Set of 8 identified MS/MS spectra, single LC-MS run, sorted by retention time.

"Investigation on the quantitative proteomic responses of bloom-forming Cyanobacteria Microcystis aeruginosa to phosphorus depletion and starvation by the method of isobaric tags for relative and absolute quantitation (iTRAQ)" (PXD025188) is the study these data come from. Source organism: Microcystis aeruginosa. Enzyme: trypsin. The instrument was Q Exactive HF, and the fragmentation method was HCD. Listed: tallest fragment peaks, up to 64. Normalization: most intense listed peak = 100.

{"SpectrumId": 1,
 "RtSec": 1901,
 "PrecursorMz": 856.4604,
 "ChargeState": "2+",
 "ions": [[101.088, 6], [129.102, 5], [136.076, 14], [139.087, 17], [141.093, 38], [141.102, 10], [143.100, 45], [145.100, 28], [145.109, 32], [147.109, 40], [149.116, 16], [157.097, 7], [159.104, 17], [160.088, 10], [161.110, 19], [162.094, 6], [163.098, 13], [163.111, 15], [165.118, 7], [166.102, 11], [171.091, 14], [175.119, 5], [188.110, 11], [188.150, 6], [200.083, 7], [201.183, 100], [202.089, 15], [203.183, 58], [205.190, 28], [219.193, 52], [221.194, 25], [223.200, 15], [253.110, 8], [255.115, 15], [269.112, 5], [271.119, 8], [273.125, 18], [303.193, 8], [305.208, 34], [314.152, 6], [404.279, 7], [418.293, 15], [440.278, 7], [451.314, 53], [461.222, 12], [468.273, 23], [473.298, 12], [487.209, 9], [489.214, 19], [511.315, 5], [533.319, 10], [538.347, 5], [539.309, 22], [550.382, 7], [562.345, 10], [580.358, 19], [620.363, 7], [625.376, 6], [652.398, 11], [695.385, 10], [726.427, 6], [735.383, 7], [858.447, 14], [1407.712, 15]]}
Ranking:
#1 [iTRAQ8plex]-PAFSFYDEK[iTRAQ8plex]	high, 85%
Mass error: -0.9 ppm; Share of listed intensity explained: 16%; Backbone bonds with an ion: 6 of 8; Protein: Glucose-1-phosphate adenylyltransferase (glgC, B0JJI5); Order not fixed by the main ion series: P1-A2, S4-F5
Labelled peaks:
451.314,y1
305.208,whole tag
580.358,y2
858.447,y4
136.076,imm(Y)
473.298,b2
695.385,y3
562.345,y2-H2O
620.363,b3

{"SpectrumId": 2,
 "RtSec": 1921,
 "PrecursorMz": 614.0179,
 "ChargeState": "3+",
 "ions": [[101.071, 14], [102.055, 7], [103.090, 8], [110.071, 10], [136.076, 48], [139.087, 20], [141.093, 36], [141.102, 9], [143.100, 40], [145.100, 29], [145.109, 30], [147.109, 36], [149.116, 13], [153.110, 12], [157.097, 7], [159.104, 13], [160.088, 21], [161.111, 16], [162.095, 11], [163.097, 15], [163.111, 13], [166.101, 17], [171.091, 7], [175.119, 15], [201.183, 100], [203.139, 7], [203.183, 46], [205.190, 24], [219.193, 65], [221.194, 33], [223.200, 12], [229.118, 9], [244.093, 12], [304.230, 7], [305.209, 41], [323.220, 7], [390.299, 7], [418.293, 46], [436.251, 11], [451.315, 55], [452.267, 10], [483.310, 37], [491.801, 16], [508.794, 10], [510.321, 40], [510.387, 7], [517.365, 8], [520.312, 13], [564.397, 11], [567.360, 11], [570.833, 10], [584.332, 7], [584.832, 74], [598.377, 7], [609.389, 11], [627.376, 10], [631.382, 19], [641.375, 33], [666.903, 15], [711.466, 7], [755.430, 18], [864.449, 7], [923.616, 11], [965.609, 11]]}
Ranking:
#1 [iTRAQ8plex]-MNK[iTRAQ8plex]GELIDQIA	high, 90%
Mass error: -3.6 ppm; Share of listed intensity explained: 14%; Backbone bonds with an ion: 7 of 10; Protein: DNA binding protein HU (MAE_41130, B0JR66); Order not fixed by the main ion series: N2-K3, I7-D8, I10-A11
Labelled peaks:
584.832,b5^2
641.375,b6^2
755.430,b8^2
491.801,b3^2
101.071,imm(Q)
520.312,b4^2
436.251,b1
102.055,imm(E)
203.139,y2

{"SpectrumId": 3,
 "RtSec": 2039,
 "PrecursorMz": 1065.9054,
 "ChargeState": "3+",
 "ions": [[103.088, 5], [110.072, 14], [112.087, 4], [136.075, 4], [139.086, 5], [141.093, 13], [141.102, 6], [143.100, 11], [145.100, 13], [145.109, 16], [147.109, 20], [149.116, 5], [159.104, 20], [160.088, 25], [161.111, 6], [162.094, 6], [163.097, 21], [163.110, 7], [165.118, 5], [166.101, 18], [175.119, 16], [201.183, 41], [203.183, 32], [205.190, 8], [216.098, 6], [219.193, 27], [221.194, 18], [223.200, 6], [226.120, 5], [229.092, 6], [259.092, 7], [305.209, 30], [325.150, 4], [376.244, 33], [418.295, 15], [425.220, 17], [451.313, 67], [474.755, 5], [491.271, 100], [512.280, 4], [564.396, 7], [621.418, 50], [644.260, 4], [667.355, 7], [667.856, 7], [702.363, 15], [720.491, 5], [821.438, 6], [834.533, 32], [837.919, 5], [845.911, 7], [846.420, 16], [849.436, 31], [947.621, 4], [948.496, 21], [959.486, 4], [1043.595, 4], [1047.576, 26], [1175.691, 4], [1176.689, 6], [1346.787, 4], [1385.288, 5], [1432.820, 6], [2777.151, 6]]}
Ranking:
#1 [iTRAQ8plex]-ADPNFVVTNADGNAASGINNINVGLK[iTRAQ8plex] as its M+2 isotope	high, 95%
Share of listed intensity explained: 47%; Backbone bonds with an ion: 14 of 25; Protein: Transketolase, central region (MAE_41400, B0JR93); Order not fixed by the main ion series: P3-N4, T8-A15, S16-I18
Labelled peaks:
491.271,b2
451.313,y1
621.418,y3
376.244,b1
834.533,y5
849.436,b5
305.209,whole tag
1047.576,b7
948.496,b6
702.363,b4
564.396,y2
1176.689,y8 M+1
821.438,a5
1432.820,y11
229.092,internal NN
720.491,y4
947.621,y6
1175.691,y8

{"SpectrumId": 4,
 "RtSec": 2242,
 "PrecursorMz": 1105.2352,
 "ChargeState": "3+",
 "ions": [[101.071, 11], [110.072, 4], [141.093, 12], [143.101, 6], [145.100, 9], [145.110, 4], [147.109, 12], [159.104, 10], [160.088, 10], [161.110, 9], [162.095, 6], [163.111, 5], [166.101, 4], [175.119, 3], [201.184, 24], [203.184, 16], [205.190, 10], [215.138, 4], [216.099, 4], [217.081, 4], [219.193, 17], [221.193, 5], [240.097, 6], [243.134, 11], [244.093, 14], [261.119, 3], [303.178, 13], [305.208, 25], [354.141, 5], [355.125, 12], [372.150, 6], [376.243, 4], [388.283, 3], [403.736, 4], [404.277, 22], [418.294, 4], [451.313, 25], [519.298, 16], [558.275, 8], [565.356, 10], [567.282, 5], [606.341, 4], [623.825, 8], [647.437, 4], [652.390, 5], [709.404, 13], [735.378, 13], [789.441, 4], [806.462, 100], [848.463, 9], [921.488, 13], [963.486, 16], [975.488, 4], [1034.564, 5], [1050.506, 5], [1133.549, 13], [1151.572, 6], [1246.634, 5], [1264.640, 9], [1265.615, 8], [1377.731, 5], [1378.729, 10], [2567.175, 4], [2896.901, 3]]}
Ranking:
#1 [iTRAQ8plex]-VDSELDSTLLEQDQASEIIDPGSNK[iTRAQ8plex] as its M+2 isotope	high, 90%
Share of listed intensity explained: 59%; Backbone bonds with an ion: 17 of 24; Protein: Heat shock protein 90 (htpG, B0JQV2); Order not fixed by the main ion series: E11-I18
Labelled peaks:
806.462,y5
451.313,y1
305.208,whole tag
404.277,b1
519.298,b2
963.486,b6
244.093,internal QD
921.488,y6
1133.549,b8-H2O
735.378,b4
709.404,y4
101.071,imm(Q)
243.134,internal EL
565.356,y2
1378.729,b10 M+1
1264.640,b9
848.463,b5
372.150,internal QDQ
1151.572,b8
1246.634,b9-H2O
1050.506,b7
1377.731,b10
1034.564,y7
652.390,y3
217.081,internal SE
403.736,y5^2
789.441,y5-NH3
606.341,b3
215.138,internal TL

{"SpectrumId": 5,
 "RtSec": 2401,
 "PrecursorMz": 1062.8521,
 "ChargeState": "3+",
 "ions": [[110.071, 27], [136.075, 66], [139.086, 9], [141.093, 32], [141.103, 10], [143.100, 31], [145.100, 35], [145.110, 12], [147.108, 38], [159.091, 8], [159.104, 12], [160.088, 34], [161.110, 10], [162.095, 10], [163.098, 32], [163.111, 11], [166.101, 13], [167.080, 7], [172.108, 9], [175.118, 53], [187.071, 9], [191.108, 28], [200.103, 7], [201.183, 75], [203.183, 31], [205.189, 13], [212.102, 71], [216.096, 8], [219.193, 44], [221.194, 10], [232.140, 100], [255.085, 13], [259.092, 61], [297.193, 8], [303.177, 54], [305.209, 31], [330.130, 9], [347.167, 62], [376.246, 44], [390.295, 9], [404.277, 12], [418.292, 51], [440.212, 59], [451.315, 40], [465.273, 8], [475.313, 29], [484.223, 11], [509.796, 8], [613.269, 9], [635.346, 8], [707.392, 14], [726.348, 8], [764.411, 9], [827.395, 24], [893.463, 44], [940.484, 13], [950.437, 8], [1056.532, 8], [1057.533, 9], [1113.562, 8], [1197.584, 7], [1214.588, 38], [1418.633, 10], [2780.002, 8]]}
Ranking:
#1 [iTRAQ8plex]-LGTMGEYGTPNIDIEEGYITIEHN[Deamidated]GR as its M+2 isotope	high, 90%
Share of listed intensity explained: 43%; Backbone bonds with an ion: 17 of 25; Protein: Sulfolipid biosynthesis protein (MAE_49250, B0JW04); Order not fixed by the main ion series: T3-M4, P10-I14, E15-Y18
Labelled peaks:
232.140,y2
136.075,imm(Y)
347.167,y3
440.212,internal PNID
175.118,y1
418.292,b1
893.463,b6
1214.588,b9
305.209,whole tag
475.313,b2
110.071,imm(H)
827.395,y7
707.392,b4
940.484,y8
484.223,y4
1418.633,y12
390.295,a1
613.269,y5
764.411,b5
1057.533,b7 M+1
1113.562,b8
726.348,y6
1056.532,b7

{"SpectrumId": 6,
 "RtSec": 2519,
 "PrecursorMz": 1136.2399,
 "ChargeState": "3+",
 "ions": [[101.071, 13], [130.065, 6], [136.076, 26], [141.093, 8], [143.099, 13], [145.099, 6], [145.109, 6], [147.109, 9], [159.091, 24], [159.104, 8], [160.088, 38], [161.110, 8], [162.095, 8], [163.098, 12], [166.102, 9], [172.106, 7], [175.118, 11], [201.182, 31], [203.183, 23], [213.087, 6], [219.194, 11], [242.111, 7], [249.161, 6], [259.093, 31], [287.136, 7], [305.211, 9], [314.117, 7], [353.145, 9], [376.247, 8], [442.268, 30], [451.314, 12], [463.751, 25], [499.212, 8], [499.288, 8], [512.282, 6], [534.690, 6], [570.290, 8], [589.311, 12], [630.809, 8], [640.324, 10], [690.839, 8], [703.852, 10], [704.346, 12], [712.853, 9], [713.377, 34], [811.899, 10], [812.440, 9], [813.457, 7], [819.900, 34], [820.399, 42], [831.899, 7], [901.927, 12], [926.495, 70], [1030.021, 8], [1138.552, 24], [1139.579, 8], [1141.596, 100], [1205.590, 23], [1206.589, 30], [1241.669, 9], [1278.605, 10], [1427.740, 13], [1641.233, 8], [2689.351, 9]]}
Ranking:
#1 [iTRAQ8plex]-HGVDVNPDGTQVDYIWVPGSFEVPM[Oxidation]VAR as its M+2 isotope	high, 90%
Share of listed intensity explained: 55%; Backbone bonds with an ion: 11 of 27; Protein: 6,7-dimethyl-8-ribityllumazine synthase (ribH, B0JLM0); Order not fixed by the main ion series: V3-D4, D8-Q11, V12-D13, Y14-V17, P18-V23, P24-A27
Labelled peaks:
1141.596,y11-CH4SO
926.495,b6
820.399,b13^2 M+1
713.377,b4
819.900,b13^2
1206.589,y11 M+1
442.268,b1
136.076,imm(Y)
463.751,b6^2
159.091,imm(W)
1205.590,y11
101.071,imm(Q)
589.311,y5
704.346,b11-NH3^2
175.118,y1
703.852,b11-H2O^2
305.211,whole tag
812.440,b5
712.853,b11^2
499.212,internal PDGTQ
499.288,b2
242.111,internal PGS
512.282,b7^2

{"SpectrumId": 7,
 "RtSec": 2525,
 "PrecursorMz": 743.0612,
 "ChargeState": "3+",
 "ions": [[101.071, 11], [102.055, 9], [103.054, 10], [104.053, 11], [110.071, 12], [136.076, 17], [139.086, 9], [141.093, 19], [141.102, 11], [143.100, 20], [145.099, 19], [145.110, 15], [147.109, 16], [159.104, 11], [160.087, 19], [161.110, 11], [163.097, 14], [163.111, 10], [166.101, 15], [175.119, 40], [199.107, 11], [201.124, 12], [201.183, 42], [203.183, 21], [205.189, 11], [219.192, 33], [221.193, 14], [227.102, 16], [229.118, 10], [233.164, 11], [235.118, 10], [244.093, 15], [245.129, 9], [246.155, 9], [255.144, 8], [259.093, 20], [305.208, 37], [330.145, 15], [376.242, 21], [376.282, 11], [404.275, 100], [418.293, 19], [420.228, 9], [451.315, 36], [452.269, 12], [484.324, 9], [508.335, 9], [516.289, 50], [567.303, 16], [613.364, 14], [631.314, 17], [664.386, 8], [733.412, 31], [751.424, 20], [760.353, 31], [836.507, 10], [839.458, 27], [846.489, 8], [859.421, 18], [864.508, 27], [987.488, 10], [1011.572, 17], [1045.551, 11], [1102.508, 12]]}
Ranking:
#1 [iTRAQ8plex]-VPYSLFIDQVEDGNVAR as its M+1 isotope	very high, 99%
Share of listed intensity explained: 39%; Backbone bonds with an ion: 13 of 16; Protein: ATP-dependent zinc metalloprotease FtsH (ftsH, B0JL29); Order not fixed by the main ion series: P2-Y3, G13-V15
Labelled peaks:
404.275,b1
516.289,y5
175.119,y1
760.353,y7
733.412,b4-H2O
864.508,b5
751.424,b4
859.421,y8
136.076,imm(Y)
631.314,y6
1011.572,b6
1102.508,y10
376.282,a1
101.071,imm(Q)
987.488,y9
246.155,y2
102.055,imm(E)
664.386,b3
846.489,b5-H2O

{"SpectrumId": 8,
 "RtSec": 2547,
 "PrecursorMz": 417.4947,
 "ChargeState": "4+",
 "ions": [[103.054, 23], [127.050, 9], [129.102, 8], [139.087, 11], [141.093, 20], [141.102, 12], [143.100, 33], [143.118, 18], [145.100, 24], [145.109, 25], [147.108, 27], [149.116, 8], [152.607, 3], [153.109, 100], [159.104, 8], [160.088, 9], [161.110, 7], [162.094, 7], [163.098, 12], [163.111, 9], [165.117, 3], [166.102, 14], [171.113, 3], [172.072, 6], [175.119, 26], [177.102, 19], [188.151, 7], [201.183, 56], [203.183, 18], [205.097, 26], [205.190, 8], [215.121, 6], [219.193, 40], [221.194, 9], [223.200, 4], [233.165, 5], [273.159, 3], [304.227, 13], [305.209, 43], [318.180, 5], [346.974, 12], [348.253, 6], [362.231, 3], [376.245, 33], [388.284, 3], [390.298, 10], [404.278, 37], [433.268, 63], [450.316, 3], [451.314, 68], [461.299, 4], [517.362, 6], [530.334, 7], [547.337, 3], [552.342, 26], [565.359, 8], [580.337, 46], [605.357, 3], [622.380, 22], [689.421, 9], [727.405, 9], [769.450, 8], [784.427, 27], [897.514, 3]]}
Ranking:
#1 [iTRAQ8plex]-AGFFGLFGNK[iTRAQ8plex] as its M+1 isotope	very high, 99%
Share of listed intensity explained: 34%; Backbone bonds with an ion: 9 of 9; Protein: Uncharacterized protein (MAE_37770, B0JPM5); Order not fixed by the main ion series: none
Labelled peaks:
451.314,y1
433.268,b2
580.337,b3
305.209,whole tag
376.245,b1
784.427,b5
552.342,a3
622.380,y3
727.405,b4
565.359,y2
769.450,y4
348.253,a1
318.180,internal FGL
605.357,y3-NH3
897.514,b6